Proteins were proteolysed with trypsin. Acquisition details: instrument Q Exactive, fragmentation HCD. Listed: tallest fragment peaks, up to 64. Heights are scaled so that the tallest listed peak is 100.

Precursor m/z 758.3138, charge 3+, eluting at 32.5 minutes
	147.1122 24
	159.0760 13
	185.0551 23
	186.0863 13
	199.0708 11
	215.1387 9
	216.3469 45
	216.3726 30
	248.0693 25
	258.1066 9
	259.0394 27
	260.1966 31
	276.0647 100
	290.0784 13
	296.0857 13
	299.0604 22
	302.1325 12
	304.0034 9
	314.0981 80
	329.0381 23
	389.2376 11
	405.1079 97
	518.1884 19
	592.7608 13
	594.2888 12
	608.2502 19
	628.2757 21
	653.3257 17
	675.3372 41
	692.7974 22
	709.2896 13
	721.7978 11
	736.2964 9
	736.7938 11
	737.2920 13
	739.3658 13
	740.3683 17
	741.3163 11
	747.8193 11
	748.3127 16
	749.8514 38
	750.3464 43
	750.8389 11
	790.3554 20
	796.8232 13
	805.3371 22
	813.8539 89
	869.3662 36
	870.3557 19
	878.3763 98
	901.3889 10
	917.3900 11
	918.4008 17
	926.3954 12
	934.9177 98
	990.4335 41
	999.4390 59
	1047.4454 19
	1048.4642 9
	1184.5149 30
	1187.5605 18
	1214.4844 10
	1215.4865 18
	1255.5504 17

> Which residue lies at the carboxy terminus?
Lysine, i.e. K.

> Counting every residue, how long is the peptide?
19 amino acid residues.

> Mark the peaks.
- y1 +K, 147.1122
- y2 +L, 260.1966
- y3 +E, 389.2376
- y6 +GND, 675.3372
- y7 +D, 790.3554
- y8 +Q, 918.4008
- y9 +E, 1047.4454
- y10 +H, 1184.5149
- y10 2+, 592.7608
- y11 +A, 1255.5504
- y11 2+, 628.2757
- y12 2+ +E, 692.7974
- y14 2+ +NQ, 813.8539
- y15 2+ +E, 878.3763
- y16 2+ +L, 934.9177
- y17 2+ +E, 999.4390
- b2 +DC[Carbamidomethyl], 276.0647
- b3 +E, 405.1079
- b4 +L, 518.1884
- y8-NH3, 901.3889
- y13-H2O 2+, 747.8193
- y13-NH3 2+, 748.3127
- y14-NH3 2+, 805.3371
- y15-H2O 2+, 869.3662
- y16-NH3 2+, 926.3954
- y17-H2O 2+, 990.4335
- a2, 248.0693
- int QE, 258.1066
- int C[Carbamidomethyl]E, 290.0784

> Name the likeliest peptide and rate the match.
DC[Carbamidomethyl]ELENQEAHEQDGNDELK
Match probability: 99%

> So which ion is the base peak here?
The identity of the m/z 276.0647 peak is b2: the first 2 residues (DC), charge 1+.

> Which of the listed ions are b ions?
b2, b3 and b4.